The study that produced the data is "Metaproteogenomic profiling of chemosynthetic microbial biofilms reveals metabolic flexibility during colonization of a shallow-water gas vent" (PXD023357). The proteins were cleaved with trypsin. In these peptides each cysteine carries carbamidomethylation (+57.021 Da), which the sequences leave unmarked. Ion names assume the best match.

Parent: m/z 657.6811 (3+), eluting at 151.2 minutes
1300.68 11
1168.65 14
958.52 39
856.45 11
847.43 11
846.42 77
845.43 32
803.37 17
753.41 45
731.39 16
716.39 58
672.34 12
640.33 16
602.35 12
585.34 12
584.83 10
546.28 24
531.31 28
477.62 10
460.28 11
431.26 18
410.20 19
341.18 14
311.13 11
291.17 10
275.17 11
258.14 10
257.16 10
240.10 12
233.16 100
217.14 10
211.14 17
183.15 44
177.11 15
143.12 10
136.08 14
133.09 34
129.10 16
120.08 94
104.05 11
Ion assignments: 275.17 (y2), 431.26 (y4), 546.28 (y5), 716.39 (y7), 845.43 (y8), 958.52 (y9), 1168.65 (y11), 584.83 (y11^2+), 672.34 (b6), 803.37 (b7), 129.10 (y1-H2O), 257.16 (y2-H2O), 258.14 (y2-NH3), 240.10 (b2-H2O), 311.13 (b3-H2O), 410.20 (b4-H2O), 104.05 (imm. M)
Match: EQAVLMMPILEGLDGVQK
Probability: 90%
Elemental formula: C86H147N21O27S2; Error: -0.1 ppm; Matched intensity: 34%; Bonds covered: 8 of 17; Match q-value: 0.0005; Measured neutral mass: 1970.021 Da; Stretches of unproven order: E1-M6, P8-I9, G12-L13, G15-V16, Q17-K18